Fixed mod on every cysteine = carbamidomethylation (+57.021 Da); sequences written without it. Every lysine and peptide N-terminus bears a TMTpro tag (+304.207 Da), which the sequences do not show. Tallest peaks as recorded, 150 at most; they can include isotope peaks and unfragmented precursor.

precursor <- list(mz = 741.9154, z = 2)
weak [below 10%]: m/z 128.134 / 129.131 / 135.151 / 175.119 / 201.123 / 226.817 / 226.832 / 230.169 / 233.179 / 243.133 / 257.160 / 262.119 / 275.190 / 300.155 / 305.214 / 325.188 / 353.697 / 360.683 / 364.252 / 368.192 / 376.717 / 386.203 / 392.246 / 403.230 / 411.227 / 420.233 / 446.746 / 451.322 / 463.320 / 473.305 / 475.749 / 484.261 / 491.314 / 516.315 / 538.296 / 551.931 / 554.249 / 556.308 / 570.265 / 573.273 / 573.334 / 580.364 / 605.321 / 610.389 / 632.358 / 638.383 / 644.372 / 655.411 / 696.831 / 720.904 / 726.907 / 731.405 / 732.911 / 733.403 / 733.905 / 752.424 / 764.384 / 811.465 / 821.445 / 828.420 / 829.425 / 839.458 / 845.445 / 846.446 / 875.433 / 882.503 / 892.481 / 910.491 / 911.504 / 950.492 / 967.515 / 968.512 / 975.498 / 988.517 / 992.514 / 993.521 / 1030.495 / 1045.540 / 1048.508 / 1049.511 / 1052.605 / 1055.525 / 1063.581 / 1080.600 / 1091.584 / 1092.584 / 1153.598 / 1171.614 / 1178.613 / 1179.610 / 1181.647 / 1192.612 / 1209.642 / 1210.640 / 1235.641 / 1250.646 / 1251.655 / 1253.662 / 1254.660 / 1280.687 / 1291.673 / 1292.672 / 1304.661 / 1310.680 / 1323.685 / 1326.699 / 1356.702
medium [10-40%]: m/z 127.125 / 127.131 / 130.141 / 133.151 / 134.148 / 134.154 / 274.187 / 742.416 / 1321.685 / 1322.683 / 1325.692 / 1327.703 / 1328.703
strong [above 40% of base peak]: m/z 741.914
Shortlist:
1. SVFNSAGLEVR (0.99)
Mods: only the fixed ones
Molecular formula: C59[13C]7H108N16[15N]2O20
Precursor error: -0.0 ppm
Bonds covered: 10 of 10
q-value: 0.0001
Observed mass: 1481.816 Da
Stretches of unproven order: none
What each peak is: [(127.125, "reporter ion"), (127.131, "reporter ion"), (128.134, "reporter ion"), (129.131, "reporter ion"), (130.141, "reporter ion"), (133.151, "reporter ion"), (134.148, "reporter ion"), (134.154, "reporter ion"), (135.151, "reporter ion"), (175.119, "y1"), (257.160, "y2-NH3"), (274.187, "y2"), (275.190, "y2 13C"), (300.155, "int(GLE)"), (305.214, "cleaved tag"), (364.252, "a1"), (386.203, "y3-NH3"), (392.246, "b1"), (403.230, "y3"), (463.320, "a2"), (473.305, "b2-H2O"), (491.314, "b2"), (516.315, "y4"), (556.308, "y5-NH3"), (573.334, "y5"), (610.389, "a3"), (638.383, "b3"), (644.372, "y6"), (731.405, "y7"), (732.911, "prec-H2O++"), (733.403, "prec-NH3++"), (733.905, "prec-NH3++ 13C"), (741.914, "prec++"), (742.416, "prec++ 13C"), (752.424, "b4"), (811.465, "a5"), (821.445, "b5-H2O"), (828.420, "y8-NH3"), (829.425, "y8-NH3 13C"), (839.458, "b5"), (845.445, "y8"), (846.446, "y8 13C"), (882.503, "a6"), (892.481, "b6-H2O"), (910.491, "b6"), (950.492, "b7-NH3"), (967.515, "b7"), (968.512, "b7 13C"), (992.514, "y9"), (993.521, "y9 13C"), (1052.605, "a8"), (1063.581, "b8-NH3"), (1080.600, "b8"), (1091.584, "y10"), (1092.584, "y10 13C"), (1181.647, "a9"), (1192.612, "b9-NH3"), (1209.642, "b9"), (1210.640, "b9 13C"), (1291.673, "b10-NH3"), (1292.672, "b10-NH3 13C")]

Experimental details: Peptides were generated by digestion with trypsin. Measurements were performed with Orbitrap Fusion Lumos as the instrument.